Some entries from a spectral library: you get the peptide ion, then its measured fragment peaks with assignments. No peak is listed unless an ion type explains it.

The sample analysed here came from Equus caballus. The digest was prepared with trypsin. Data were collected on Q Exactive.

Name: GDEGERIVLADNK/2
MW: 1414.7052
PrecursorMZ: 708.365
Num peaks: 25
102.056 8 E immonium
129.103 100 y1-H2O
130.087 20 y1-NH3
147.114 31 y1
173.056 5 b2
185.129 5 internal LA
187.072 6 internal EG
243.145 4 y2-H2O
244.130 25 y2-NH3
261.157 47 y2
359.158 7 y3-NH3
376.184 9 y3
447.222 8 y4
622.337 8 y11^2
644.265 7 b6
729.354 7 a7
757.349 8 b7
828.421 7 a8
856.419 17 b8
941.504 11 a9
969.505 16 b9
1012.544 10 a10
1040.547 11 b10
1155.570 44 b11
1269.610 8 b12
How sure: 99%